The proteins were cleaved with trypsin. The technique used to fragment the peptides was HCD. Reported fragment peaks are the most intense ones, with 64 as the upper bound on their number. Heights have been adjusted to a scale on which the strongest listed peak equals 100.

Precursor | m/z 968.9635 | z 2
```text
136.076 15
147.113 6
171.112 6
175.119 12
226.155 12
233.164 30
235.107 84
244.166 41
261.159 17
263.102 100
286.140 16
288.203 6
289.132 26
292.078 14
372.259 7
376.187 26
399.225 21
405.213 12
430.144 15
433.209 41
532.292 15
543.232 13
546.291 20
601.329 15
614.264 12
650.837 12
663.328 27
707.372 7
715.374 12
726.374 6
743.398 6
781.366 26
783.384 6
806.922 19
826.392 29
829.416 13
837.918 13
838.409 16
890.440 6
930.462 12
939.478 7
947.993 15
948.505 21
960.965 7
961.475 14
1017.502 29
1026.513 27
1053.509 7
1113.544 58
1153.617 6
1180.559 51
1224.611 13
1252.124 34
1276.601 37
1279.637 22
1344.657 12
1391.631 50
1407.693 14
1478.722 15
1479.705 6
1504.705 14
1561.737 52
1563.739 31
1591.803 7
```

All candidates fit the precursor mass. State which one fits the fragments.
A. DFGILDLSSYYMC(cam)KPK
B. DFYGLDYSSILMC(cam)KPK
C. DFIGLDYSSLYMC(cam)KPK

Answer: C

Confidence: 0.99
Peak identities:
136.076  imm(Y)
147.113  y1
171.112  IG internal
226.155  y2-H2O
233.164  FI-CO internal
235.107  a2
244.166  y2
261.159  FI internal
263.102  b2
286.140  GLD internal
289.132  C(cam)K internal
292.078  MC(cam) internal
372.259  y3
376.187  b3
399.225  IGLD internal
405.213  a4
433.209  b4
532.292  y4
546.291  b5
663.328  y5
781.366  y13(2+)
826.392  y6
837.918  y14(2+)
939.478  y7
1026.513  y8
1113.544  y9
1276.601  y10
1391.631  y11
1504.705  y12
1561.737  y13